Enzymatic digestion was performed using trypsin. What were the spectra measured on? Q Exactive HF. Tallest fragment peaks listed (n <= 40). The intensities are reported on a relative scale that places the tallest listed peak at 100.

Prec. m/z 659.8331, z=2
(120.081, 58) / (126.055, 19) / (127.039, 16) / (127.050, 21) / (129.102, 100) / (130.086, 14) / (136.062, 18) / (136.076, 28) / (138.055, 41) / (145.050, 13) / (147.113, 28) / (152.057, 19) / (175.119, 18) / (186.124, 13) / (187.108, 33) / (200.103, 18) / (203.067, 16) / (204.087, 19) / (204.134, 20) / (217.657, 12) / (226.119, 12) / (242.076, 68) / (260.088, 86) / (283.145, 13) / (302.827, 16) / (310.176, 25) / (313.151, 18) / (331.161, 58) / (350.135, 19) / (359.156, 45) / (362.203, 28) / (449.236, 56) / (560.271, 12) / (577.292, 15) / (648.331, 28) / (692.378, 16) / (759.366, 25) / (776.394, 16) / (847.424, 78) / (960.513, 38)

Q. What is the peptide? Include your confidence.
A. GSDVIAQAQSGTGK
Confidence in the match: 0.99
Other possibilities: none

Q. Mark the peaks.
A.
  127.050 b2-H2O
  129.102 y1-H2O
  130.086 y1-NH3
  147.113 y1
  186.124 y2-H2O
  187.108 y2-NH3
  200.103 internal AQ
  203.067 internal SD
  204.134 y2
  242.076 b3-H2O
  260.088 b3
  331.161 a4
  359.156 b4
  362.203 y4
  449.236 y5
  560.271 y6-NH3
  577.292 y6
  648.331 y7
  759.366 y8-NH3
  776.394 y8
  847.424 y9
  960.513 y10